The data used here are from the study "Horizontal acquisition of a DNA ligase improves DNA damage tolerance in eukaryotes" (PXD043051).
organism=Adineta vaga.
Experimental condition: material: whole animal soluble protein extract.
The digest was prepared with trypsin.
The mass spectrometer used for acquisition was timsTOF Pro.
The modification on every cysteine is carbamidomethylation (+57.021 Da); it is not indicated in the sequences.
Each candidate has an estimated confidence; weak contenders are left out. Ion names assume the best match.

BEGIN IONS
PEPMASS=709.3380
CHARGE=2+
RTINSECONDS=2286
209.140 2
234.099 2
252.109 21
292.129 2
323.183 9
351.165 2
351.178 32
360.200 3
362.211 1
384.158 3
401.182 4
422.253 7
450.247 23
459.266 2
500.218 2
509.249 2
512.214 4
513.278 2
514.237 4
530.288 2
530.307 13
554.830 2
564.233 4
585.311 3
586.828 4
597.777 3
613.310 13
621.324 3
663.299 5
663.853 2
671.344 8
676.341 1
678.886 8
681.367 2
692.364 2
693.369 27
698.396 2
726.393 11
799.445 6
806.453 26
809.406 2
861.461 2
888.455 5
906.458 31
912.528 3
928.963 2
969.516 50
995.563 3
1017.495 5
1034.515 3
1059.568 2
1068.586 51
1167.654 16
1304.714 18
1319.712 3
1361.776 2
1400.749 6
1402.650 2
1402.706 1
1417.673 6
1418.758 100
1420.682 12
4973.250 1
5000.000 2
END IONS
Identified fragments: [(621.324, "y5"), (809.406, "y7"), (906.458, "y8"), (1034.515, "y9"), (384.158, "b3"), (512.214, "b4"), (888.455, "y8-H2O"), (1017.495, "y9-NH3"), (509.249, "y9-NH3^2+"), (1417.673, "p")]
Candidates, best first: {"YGYQPTSYDVPK": "90%"}
Modified residues: none | Calculated mass: 1416.6561 Da | Backbone bonds with an ion: 4 of 11
Another precursor seems to contribute: GGHVVYIYGIGQR (2+), giving b3 252.109, b4 351.178, y3 360.200, b5 450.247, y5 530.307, b6 613.310, y6 693.369, b7 726.393, y7 806.453, y8 969.516, b10 1059.568, y9 1068.586, y10 1167.654, y11 1304.714